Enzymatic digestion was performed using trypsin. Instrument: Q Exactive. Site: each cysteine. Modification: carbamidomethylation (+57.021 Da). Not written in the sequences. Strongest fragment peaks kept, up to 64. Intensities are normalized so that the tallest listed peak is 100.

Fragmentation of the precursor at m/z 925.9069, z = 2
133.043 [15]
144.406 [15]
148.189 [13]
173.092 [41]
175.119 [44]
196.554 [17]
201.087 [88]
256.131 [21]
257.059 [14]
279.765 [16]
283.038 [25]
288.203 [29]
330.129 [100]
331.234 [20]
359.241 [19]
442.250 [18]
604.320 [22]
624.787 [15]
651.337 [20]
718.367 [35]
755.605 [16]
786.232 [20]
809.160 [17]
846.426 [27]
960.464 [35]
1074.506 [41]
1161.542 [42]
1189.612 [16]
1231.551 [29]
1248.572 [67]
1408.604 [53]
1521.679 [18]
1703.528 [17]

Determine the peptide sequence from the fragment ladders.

Precursor m/z 925.9069 at 2+ works out to 1849.799 Da neutral mass.

y-ion series, C-terminus onward, starting at 19.018 (water plus a proton):
y1 175.119: +156.101 = R
y2 288.203: +113.084 = L/I
y3 359.241: +71.038 = A
y5 604.320: +245.079 = tentatively M + N, order unknown
y6 718.367: +114.047 = N
y7 846.426: +128.059 = Q
y8 960.464: +114.038 = N
y9 1074.506: +114.042 = N
y10 1161.542: +87.036 = S
y11 1248.572: +87.030 = S
y12 1408.604: +160.032 = C(+57.02)
y13 1521.679: +113.075 = L/I
Subtracting the last y ion from MH+: 329.13 = residues not identified by this step

b ladder as read from the N-terminus, with a proton (1.007) as the base:
b2 201.087: +200.080 = tentatively A + E, order unknown
b3 330.129: +129.042 = E

These singly charged ions give only part of the sequence: <gap 200.080>ELCSSNNQN<gap 245.079>ALR. L = Leu or Ile.

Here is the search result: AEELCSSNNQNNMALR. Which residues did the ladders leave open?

The gap of 200.080 is AE, calculated 200.080.
The gap of 245.079 is NM, calculated 245.083.
Total: 1849.805 Da calculated, 1849.799 Da from the precursor.

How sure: confident, 99%
Peak annotations: {"y1": 175.119, "y2": 288.203, "y3": 359.241, "y5": 604.320, "y6": 718.367, "y7": 846.426, "y8": 960.464, "y9": 1074.506, "y10": 1161.542, "y11": 1248.572, "y11²⁺": 624.787, "y12": 1408.604, "y13": 1521.679, "b2": 201.087, "b3": 330.129, "y11-NH3": 1231.551, "a2": 173.092, "immonium C(cam)": 133.043}